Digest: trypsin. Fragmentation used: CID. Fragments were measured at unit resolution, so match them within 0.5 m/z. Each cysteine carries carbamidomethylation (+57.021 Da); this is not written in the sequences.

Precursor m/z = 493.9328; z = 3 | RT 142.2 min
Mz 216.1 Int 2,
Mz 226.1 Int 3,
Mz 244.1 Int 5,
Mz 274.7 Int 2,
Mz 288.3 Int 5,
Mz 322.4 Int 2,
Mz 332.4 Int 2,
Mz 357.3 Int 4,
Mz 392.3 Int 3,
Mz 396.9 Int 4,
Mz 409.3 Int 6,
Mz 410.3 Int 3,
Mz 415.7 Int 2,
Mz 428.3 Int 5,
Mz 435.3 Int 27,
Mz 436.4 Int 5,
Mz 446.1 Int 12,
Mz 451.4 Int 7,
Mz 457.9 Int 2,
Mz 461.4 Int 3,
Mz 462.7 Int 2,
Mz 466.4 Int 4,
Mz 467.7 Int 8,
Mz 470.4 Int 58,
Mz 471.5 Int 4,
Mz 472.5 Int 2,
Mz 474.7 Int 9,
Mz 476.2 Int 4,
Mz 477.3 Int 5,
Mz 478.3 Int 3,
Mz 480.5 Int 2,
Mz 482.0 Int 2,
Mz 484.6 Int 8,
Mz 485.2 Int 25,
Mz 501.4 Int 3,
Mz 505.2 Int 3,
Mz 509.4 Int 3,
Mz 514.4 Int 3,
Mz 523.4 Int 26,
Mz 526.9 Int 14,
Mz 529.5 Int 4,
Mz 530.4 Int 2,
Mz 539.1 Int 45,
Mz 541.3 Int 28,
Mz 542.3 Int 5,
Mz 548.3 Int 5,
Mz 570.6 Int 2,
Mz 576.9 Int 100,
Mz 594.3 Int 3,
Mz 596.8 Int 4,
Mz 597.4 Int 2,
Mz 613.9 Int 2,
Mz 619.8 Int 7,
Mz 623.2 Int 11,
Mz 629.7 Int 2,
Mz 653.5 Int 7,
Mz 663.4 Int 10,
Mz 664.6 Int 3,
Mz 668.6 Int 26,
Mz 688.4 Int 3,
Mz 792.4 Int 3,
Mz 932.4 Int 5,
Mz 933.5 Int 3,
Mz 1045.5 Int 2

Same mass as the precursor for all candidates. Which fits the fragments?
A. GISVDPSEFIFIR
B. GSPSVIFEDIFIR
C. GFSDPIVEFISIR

B, namely GSPSVIFEDIFIR. Looking at matched b and y ions, we get 9 for A, 17 for B and 1 for C.

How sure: 99%
Fragment annotation: y2 288.3; b8²⁺ 409.3; b5 428.3; y3 435.3; y3 iso1 436.4; y7²⁺ 470.4; b10²⁺ 523.4; y8²⁺ 526.9; b6 541.3; b6 iso1 542.3; y4 548.3; b11²⁺ 596.8; y10²⁺ 619.8; y5 663.4; y5 iso1 664.6; y11²⁺ 668.6; b7 688.4; y6 792.4; b9 932.4; b9 iso1 933.5; b10 1045.5